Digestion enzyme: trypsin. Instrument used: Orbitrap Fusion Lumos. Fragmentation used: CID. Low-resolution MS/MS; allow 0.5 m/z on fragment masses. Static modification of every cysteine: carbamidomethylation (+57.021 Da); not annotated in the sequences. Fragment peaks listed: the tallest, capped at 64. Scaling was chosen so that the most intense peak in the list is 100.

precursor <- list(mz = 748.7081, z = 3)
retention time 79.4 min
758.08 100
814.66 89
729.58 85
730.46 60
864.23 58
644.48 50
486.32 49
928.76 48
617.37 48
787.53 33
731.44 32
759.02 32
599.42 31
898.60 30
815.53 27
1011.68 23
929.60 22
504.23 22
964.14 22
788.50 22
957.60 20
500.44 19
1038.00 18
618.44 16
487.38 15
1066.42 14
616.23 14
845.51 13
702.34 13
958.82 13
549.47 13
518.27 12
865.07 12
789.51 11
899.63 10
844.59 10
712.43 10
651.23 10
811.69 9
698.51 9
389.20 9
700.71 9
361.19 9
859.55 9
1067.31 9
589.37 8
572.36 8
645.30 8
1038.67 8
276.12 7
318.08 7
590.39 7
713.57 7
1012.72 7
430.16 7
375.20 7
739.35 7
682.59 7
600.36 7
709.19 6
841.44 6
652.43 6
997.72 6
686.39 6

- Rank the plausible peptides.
  IGFAEVIGGLGDQQAHFEAER [0.99]

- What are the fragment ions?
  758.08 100 [y14²⁺]
814.66 89 [y15²⁺]
729.58 85 [y13²⁺]
730.46 60 [?]
864.23 58 [y16²⁺]
644.48 50 [y11²⁺]
486.32 49 [?]
928.76 48 [y17²⁺]
617.37 48 [b6]
787.53 33 [b8]
731.44 32 [?]
759.02 32 [?]
599.42 31 [?]
898.60 30 [?]
815.53 27 [?]
1011.68 23 [?]
929.60 22 [?]
504.23 22 [y4]
964.14 22 [y18²⁺]
788.50 22 [?]
957.60 20 [b10]
500.44 19 [?]
1038.00 18 [y19²⁺]
618.44 16 [b6+i]
487.38 15 [?]
1066.42 14 [y20²⁺]
616.23 14 [y10²⁺]
845.51 13 [?]
702.34 13 [?]
958.82 13 [?]
549.47 13 [?]
518.27 12 [b5]
865.07 12 [?]
789.51 11 [?]
899.63 10 [?]
844.59 10 [b9]
712.43 10 [b7-H2O]
651.23 10 [y5]
811.69 9 [?]
698.51 9 [?]
389.20 9 [b4]
700.71 9 [?]
361.19 9 [?]
859.55 9 [y7]
1067.31 9 [?]
589.37 8 [a6]
572.36 8 [?]
645.30 8 [?]
1038.67 8 [?]
276.12 7 [?]
318.08 7 [b3]
590.39 7 [?]
713.57 7 [?]
1012.72 7 [?]
430.16 7 [?]
375.20 7 [y3]
739.35 7 [?]
682.59 7 [?]
600.36 7 [?]
709.19 6 [?]
841.44 6 [y7-H2O]
652.43 6 [?]
997.72 6 [?]
686.39 6 [?]